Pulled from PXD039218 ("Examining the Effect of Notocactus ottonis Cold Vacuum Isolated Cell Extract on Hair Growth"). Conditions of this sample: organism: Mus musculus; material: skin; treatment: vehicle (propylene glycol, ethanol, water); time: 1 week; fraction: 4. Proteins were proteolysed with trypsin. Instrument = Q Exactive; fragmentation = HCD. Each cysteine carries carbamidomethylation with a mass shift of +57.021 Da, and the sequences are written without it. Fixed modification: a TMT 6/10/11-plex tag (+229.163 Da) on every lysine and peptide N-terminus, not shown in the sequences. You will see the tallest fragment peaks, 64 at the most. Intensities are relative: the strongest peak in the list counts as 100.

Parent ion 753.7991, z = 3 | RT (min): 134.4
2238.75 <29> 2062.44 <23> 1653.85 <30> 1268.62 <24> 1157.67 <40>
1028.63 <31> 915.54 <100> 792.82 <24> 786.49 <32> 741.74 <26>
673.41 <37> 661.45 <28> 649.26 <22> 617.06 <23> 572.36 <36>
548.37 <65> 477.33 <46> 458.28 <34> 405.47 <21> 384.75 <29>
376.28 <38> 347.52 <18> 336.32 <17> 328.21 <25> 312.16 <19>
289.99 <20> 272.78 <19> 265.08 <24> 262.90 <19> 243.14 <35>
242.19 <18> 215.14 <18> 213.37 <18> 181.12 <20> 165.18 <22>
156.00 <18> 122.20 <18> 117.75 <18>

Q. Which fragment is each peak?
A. [(215.14, "internal TL"), (243.14, "internal LE"), (376.28, "y1"), (477.33, "y2"), (548.37, "y3"), (572.36, "b3"), (661.45, "y4"), (673.41, "b4"), (786.49, "b5"), (915.54, "b6"), (1028.63, "b7"), (1157.67, "b8")]

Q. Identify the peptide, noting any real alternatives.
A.
  TLQTLEIELQSLLATK (prob. 99%)

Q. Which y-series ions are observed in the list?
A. y1, y2, y3 and y4.

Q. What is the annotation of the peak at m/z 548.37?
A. Peak at m/z 548.37, assigned y3: the last 3 residues (ATK), charge 1+.

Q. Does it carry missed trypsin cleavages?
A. No.